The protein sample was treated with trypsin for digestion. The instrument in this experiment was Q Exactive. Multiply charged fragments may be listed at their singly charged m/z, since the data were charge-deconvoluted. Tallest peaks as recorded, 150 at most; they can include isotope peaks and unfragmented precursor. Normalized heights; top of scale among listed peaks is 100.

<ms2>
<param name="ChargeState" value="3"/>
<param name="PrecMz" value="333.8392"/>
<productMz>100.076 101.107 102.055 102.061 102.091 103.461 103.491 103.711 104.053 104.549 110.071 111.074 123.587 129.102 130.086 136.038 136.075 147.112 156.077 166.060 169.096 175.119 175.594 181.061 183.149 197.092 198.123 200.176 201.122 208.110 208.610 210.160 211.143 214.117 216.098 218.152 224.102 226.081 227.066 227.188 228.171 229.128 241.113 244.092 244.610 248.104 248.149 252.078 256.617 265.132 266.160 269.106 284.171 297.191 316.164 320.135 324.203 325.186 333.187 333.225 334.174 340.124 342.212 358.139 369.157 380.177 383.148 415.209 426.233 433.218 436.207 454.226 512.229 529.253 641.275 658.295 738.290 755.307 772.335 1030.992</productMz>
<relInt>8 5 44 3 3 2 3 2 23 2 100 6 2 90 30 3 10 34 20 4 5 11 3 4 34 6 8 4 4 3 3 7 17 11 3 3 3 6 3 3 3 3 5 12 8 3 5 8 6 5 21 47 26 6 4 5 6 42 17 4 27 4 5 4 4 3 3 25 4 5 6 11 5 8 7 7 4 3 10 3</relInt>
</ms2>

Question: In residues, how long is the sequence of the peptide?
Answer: The peptide is 8 residues long.

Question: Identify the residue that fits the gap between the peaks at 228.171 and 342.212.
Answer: The gap amounts to 114.041; the matching residue is asparagine (N) at residue mass 114.043.

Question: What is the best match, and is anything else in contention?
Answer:
1) KVNENMHK (99%)

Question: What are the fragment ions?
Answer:
* 101.11 = a1
* 102.06 = imm. E
* 104.05 = imm. M
* 110.07 = imm. H
* 111.07 = imm. H M+1
* 129.10 = y1-18
* 130.09 = y1-17
* 147.11 = y1
* 200.18 = a2
* 208.11 = y3^2
* 210.16 = b2-18
* 211.14 = b2-17
* 214.12 = internal VN
* 216.10 = internal NE-28
* 226.08 = internal NE-18
* 228.17 = b2
* 241.11 = internal MH-28
* 244.09 = internal NE
* 256.62 = y4-17^2
* 265.13 = y4^2
* 266.16 = y2-18
* 269.11 = internal MH
* 284.17 = y2
* 324.20 = b3-18
* 325.19 = b3-17
* 342.21 = b3
* 383.15 = internal NMH
* 415.21 = y3
* 436.21 = y7^2
* 454.23 = b4-17
* 512.23 = y4-17
* 529.25 = y4
* 641.28 = y5-17
* 658.30 = y5
* 755.31 = y6-17
* 772.34 = y6

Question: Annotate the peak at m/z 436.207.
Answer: m/z 436.207, ion y7^2, the last 7 residues (VNENMHK), charge 2+.

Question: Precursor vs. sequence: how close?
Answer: The m/z should be 333.8395 in theory, so the error is -1.0 ppm.

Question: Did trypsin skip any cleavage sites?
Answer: 1 skipped, after K1.